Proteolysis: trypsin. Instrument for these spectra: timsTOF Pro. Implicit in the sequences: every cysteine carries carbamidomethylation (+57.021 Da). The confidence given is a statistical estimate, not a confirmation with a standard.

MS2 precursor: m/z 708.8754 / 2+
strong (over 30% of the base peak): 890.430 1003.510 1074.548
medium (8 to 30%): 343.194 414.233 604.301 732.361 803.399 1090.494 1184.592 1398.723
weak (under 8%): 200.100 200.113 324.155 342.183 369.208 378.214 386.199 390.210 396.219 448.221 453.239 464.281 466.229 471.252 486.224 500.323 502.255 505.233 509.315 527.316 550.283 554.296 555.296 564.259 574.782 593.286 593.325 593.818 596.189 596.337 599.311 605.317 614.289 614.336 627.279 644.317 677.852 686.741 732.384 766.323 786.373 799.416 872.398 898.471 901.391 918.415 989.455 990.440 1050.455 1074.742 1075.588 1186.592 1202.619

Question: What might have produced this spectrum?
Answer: TLQAISAQVDQSR
Conf.: firm, 99%

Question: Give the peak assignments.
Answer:
390.210 y3
505.233 y4
604.301 y5
732.361 y6
803.399 y7
890.430 y8
1003.510 y9
502.255 y9^2+
1074.548 y10
1202.619 y11
343.194 b3
414.233 b4
527.316 b5
786.373 y7-17
1184.592 y11-18
593.286 y11-17^2+
396.219 b4-18
596.337 b6-18
200.100 internal QA
386.199 internal SAQV

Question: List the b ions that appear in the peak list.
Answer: b3, b4 and b5.